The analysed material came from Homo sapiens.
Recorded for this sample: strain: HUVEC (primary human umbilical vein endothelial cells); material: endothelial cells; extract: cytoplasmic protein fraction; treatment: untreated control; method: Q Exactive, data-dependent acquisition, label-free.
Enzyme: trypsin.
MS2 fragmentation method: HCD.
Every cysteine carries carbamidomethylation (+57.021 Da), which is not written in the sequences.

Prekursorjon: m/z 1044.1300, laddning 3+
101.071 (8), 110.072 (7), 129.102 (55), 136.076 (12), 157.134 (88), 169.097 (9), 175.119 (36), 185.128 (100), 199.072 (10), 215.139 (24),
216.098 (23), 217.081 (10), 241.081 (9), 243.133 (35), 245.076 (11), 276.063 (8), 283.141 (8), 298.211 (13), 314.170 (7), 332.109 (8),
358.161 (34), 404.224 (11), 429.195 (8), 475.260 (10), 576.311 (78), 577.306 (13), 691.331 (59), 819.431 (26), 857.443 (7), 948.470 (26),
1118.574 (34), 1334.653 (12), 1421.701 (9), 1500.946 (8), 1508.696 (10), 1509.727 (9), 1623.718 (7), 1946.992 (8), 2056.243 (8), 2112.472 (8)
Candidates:
1) LALEDSENTASTNCDSSSEGLEKDTATQR as its M+1 isotope (80%)
2) LALEDSEN(+0.98)TASTNCDSSSEGLEKDTATQR (5%)
Annotation, assuming the first: y1 at 175.119; y3 at 404.224; y4 at 475.260; y5 at 576.311; y6 at 691.331; y7 at 819.431; y8 at 948.470; y10 at 1118.574; y12 at 1334.653; b2 at 185.128; b3 at 298.211; a2 at 157.134; internal-SE-H2O at 199.072; internal-LE-CO at 215.139; internal-NT at 216.098; internal-SE at 217.081; internal-LE at 243.133; internal-ED at 245.076; internal-CD at 276.063; internal-ALE at 314.170; internal-EDS at 332.109; internal-LED at 358.161; internal-ALED at 429.195; Q immonium at 101.071